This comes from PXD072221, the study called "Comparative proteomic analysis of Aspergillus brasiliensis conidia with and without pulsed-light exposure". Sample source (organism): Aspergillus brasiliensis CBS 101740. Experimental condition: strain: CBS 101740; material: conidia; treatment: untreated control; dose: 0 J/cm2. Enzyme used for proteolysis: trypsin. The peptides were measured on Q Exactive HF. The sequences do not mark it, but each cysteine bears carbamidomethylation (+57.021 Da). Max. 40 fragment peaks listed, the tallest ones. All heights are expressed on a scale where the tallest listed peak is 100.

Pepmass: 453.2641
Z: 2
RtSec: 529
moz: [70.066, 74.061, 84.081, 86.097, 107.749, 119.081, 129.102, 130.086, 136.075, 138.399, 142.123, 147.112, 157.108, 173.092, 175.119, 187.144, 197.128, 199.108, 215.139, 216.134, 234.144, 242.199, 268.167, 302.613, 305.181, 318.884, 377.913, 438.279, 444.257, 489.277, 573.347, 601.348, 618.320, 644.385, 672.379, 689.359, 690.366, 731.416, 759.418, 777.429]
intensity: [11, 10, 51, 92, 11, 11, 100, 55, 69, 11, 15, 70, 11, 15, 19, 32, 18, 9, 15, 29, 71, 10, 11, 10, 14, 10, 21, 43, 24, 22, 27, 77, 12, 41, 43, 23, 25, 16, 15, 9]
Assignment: RLPAYASK
Conf.: 95%
Alternative assignments: none found
Modifications: none; Calculated monoisotopic mass: 904.5131 Da; Explained intensity: 74%; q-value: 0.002; Source protein: ATP citrate synthase (ASPBRDRAFT_113236, A0A1L9V0Q9); Location: 426-433; Protein's organism: Aspergillus brasiliensis; Residues whose order the peaks leave open: R1-A4
Peak assignments:
70.066  imm. P
84.081  imm. K-NH3
86.097  imm. L/I
129.102  y1-H2O
130.086  y1-NH3
136.075  imm. Y
147.112  y1
216.134  y2-H2O
234.144  y2
242.199  a2
305.181  y3
438.279  b4
444.257  precursor-H2O 2+
573.347  a5
601.348  b5
618.320  y6-H2O
644.385  a6
672.379  b6
731.416  a7
759.418  b7